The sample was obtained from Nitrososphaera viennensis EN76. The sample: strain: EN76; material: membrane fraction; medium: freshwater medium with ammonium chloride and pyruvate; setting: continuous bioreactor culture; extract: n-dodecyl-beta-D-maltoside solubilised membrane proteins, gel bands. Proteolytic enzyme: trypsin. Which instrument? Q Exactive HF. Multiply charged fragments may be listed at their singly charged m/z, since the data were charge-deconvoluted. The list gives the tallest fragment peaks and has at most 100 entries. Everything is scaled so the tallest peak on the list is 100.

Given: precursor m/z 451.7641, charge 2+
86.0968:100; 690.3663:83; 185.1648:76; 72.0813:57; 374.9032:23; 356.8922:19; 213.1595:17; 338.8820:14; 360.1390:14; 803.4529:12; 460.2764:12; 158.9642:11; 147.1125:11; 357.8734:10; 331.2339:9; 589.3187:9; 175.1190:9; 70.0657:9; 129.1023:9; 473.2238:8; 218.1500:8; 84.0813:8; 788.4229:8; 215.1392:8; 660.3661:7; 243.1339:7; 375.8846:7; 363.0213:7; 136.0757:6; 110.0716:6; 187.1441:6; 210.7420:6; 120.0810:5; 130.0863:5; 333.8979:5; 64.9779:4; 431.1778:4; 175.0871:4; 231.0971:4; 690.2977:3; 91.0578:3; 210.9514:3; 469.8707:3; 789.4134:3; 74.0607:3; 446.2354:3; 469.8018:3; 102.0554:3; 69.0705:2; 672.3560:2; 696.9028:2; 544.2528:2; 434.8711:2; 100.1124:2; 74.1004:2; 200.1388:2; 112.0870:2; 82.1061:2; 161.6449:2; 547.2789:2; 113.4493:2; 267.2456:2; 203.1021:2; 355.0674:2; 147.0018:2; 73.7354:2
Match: VITEELAK [99%]
Precursor mass error: +1.8 ppm | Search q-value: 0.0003 | From protein: CoA-binding protein (NVIE_003120, A0A060HMT2) | Position in protein: 20-27 | Neutral mass: 901.514 Da
Fragment annotation: 86.0968 (imm(L/I)), 690.3663 (y6), 185.1648 (a2), 72.0813 (imm(V)), 213.1595 (b2), 360.1390 (internal TEE), 803.4529 (y7), 460.2764 (y4), 147.1125 (y1), 331.2339 (y3), 589.3187 (y5), 129.1023 (y1-H2O), 473.2238 (internal ITEE), 218.1500 (y2), 84.0813 (imm(K-NH3)), 215.1392 (internal IT), 243.1339 (internal EL), 187.1441 (internal IT-CO), 130.0863 (y1-NH3), 231.0971 (internal TE), 74.0607 (imm(T)), 102.0554 (imm(E)), 672.3560 (y6-H2O), 200.1388 (y2-H2O), 203.1021 (internal TE-CO)